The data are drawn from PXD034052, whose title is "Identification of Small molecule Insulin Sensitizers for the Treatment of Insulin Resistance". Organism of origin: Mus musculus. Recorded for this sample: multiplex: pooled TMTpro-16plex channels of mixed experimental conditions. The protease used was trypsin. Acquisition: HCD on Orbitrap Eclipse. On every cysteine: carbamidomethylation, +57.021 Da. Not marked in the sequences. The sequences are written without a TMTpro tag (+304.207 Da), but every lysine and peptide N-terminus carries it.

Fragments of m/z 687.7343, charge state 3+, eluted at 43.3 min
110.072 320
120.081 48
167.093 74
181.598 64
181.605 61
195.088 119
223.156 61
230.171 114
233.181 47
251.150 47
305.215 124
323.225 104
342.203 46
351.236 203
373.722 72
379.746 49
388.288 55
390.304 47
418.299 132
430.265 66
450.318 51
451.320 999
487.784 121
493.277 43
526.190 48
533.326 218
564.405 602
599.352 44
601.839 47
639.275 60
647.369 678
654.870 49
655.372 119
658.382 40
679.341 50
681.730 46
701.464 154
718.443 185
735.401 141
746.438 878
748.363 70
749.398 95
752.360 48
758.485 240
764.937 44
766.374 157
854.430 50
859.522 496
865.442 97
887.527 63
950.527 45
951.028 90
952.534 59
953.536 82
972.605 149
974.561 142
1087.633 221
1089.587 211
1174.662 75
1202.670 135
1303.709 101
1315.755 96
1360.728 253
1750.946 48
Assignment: LDNVLLDSEGHIK (0.99)
Mods: only the fixed ones
Mass error: +2.3 ppm
Source protein: Protein kinase C iota type (Prkci, Q62074)
Position in protein: 380-392
Residues whose order the peaks leave open: none
Interpreted peaks: 451.320 [y1]; 746.438 [b4]; 647.369 [b3]; 564.405 [y2]; 859.522 [b5]; 110.072 [Imm-H]; 1360.728 [b10]; 758.485 [y4]; 1087.633 [b7]; 533.326 [b2]; 1089.587 [y7]; 351.236 [y3++]; 718.443 [a4]; 701.464 [y3]; 972.605 [b6]; 974.561 [y6]; 1202.670 [y8]; 418.299 [b1]; 305.215 [cleaved tag]; 487.784 [y6++]; 195.088 [internal GH]; 1303.709 [b9]; 1315.755 [y9]; 749.398 [b11++]; 1174.662 [b8]; 167.093 [internal GH-CO]; 887.527 [y5]; 223.156 [internal HI-CO]; 379.746 [y4++]; 251.150 [internal HI]; 601.839 [y8++]; 390.304 [a1]; 342.203 [internal LLD]; 681.730 [precursor-H2O+++]; 764.937 [y11++]; 658.382 [y9++]